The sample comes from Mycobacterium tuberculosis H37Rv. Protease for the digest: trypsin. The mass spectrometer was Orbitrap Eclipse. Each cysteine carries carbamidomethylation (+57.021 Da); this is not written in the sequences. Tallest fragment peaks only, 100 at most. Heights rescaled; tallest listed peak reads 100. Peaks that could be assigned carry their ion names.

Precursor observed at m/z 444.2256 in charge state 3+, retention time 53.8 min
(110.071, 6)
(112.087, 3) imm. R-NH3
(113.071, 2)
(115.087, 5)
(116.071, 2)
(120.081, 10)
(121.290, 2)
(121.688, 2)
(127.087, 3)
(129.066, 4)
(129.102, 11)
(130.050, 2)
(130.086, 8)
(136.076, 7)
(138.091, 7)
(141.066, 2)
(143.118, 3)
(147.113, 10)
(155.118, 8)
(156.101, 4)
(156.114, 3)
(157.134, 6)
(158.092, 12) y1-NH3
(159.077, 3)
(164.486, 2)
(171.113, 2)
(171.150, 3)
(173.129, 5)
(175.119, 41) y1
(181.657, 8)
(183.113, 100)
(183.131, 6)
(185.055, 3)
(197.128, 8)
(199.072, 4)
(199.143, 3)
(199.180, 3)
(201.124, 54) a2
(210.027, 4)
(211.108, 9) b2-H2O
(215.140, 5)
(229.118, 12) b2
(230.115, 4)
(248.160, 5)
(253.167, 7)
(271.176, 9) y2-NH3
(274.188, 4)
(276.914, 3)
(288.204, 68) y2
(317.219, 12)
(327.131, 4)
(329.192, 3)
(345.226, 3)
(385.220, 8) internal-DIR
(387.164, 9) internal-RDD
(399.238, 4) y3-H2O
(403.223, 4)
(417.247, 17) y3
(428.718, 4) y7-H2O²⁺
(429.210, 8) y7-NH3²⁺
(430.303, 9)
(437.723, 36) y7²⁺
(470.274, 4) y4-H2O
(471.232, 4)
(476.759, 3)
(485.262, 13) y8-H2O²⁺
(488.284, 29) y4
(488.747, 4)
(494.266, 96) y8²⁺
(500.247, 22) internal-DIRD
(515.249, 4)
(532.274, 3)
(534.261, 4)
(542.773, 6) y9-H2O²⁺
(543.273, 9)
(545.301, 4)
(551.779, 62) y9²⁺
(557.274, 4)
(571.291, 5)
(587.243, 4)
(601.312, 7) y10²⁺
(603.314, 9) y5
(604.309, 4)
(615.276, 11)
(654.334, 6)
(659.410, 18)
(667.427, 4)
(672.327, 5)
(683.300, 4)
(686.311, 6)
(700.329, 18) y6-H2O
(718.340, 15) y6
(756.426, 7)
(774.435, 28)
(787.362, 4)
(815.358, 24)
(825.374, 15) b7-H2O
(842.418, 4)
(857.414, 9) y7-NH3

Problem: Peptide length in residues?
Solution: A total of 11 residues.

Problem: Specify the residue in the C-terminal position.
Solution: R = arginine.

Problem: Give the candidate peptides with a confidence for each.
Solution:
#1 EVDIRDDAELR	very strong, 99%
Probable second peptide in the scan: IDTQIGIK, 2+, precursor 444.26. Ions: y1 147.113, y3 317.219, y4 430.303, y6 659.410, y7 774.435